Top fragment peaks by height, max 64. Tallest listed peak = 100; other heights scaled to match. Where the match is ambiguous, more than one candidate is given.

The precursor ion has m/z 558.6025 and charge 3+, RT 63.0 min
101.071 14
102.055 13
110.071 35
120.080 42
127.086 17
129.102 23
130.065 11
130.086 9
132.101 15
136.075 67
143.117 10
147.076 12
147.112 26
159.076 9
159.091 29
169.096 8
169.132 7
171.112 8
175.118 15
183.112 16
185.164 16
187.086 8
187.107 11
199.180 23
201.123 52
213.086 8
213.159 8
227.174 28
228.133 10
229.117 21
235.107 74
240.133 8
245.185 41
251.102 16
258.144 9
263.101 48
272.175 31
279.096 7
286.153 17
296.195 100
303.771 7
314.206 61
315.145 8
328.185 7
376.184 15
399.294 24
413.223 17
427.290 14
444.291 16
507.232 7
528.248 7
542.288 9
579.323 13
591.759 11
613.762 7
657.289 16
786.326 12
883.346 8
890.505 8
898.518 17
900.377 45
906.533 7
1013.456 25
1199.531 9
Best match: DFLVWINEEDHTR
Match confidence: almost certain, 99%
Modifications: none; Formula: C75H108N20O24; Matched intensity: 33%; Bonds covered: 10 of 12; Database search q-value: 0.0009; Observed mass: 1672.786 Da
Identified fragments: y1 = 175.118, y3 = 413.223, y4 = 528.248, y5 = 657.289, y6 = 786.326, y7 = 900.377, y8 = 1013.456, y8 2+ = 507.232, y9 = 1199.531, b2 = 263.101, b3 = 376.184, y7-NH3 = 883.346, y9-NH3 2+ = 591.759, a2 = 235.107, Imm-E = 102.055, Imm-H = 110.071, Imm-F = 120.080, Imm-W = 159.091

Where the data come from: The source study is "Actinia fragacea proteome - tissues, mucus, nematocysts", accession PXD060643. The sample was obtained from Actinia fragacea. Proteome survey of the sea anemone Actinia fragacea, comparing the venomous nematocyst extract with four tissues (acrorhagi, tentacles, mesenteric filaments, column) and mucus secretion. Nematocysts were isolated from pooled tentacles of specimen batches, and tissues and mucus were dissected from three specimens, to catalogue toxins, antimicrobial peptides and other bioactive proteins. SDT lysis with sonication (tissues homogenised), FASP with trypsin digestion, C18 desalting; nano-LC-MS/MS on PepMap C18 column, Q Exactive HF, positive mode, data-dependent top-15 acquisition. Experimental condition: extract: SDT buffer protein extract, trypsin digest. Proteolysis was carried out with trypsin. MS instrument: Q Exactive HF.